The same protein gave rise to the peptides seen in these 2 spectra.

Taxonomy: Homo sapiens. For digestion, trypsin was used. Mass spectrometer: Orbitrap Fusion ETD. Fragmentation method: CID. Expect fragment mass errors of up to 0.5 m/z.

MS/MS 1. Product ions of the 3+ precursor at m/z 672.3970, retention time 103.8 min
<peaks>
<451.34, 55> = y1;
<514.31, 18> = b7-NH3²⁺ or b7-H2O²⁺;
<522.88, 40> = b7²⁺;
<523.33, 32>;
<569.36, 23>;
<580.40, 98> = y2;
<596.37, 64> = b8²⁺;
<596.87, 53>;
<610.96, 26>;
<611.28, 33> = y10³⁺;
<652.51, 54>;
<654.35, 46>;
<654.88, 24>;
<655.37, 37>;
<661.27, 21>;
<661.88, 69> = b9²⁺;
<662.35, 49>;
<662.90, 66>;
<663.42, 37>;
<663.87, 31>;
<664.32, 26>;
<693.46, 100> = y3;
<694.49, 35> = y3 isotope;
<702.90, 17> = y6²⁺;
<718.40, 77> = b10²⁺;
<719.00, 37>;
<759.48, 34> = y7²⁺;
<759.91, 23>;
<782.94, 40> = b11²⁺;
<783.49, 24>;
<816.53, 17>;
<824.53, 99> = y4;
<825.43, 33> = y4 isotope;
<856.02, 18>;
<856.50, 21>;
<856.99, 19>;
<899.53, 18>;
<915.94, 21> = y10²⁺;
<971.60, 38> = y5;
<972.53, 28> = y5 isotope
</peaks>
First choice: LAAELNK(itraq8)FMLEK(itraq8) [99%]

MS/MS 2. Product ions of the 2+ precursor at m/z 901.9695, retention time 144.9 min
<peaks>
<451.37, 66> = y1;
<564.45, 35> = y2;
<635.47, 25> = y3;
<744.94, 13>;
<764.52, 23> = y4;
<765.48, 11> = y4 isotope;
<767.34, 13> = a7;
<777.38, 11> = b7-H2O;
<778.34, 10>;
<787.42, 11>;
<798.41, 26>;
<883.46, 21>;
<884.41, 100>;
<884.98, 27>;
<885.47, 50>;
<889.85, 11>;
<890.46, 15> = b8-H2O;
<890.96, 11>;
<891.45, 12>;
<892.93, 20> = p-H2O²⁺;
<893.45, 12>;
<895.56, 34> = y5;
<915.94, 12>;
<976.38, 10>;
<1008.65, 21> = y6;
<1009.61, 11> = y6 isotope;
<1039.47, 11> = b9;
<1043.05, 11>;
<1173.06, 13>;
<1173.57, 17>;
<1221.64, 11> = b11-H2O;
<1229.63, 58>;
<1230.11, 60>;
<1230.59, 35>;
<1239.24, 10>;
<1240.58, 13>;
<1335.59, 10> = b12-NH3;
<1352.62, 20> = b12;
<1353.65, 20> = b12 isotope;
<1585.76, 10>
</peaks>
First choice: SYLNMDAIMEAIK(itraq8) [99%]

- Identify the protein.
  Propionyl-CoA carboxylase alpha chain, mitochondrial (PCCA, P05165).

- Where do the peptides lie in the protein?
  SYLNMDAIMEAIK (120-132), LAAELNKFMLEK (642-653).

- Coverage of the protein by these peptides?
  Out of 728 residues, 25; that is 3%.